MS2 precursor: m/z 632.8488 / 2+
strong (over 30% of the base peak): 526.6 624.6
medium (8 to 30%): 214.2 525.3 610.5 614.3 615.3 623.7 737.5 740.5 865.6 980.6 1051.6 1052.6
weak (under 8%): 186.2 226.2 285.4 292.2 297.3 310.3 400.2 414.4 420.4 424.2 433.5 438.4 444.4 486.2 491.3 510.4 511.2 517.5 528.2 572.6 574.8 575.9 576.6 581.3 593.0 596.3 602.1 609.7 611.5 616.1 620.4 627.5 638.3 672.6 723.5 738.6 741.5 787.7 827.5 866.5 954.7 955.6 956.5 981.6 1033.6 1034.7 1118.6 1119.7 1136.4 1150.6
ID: NVADKVISQYK
Reliability: 0.99
Modifications: none
Intensity explained: 58%
Backbone bonds with an ion: 10 of 10
Protein match: Elongation factor G (fusA, A0A1M5ZRX4)
Species: Butyrivibrio fibrisolvens
Observed mass: 1263.683 Da
Marked peaks: 310.3 (y2), 438.4 (y3), 525.3 (y4), 638.3 (y5), 737.5 (y6), 865.6 (y7), 433.5 (y7^2+), 980.6 (y8), 1051.6 (y9), 526.6 (y9^2+), 575.9 (y10^2+), 214.2 (b2), 285.4 (b3), 400.2 (b4), 627.5 (b6), 740.5 (b7), 827.5 (b8), 955.6 (b9), 1118.6 (b10), 511.2 (b5-17), 610.5 (b6-17), 186.2 (a2), 623.7 (precursor-18^2+), 738.6 (y6 iso1), 741.5 (b7 iso1), 866.5 (y7 iso1), 956.5 (b9 iso1), 981.6 (y8 iso1), 1052.6 (y9 iso1), 1119.7 (b10 iso1)

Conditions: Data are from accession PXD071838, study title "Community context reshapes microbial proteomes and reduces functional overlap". Protein digestion was performed with trypsin. Fragmentation used: CID. Expect fragment mass errors of up to 0.5 m/z.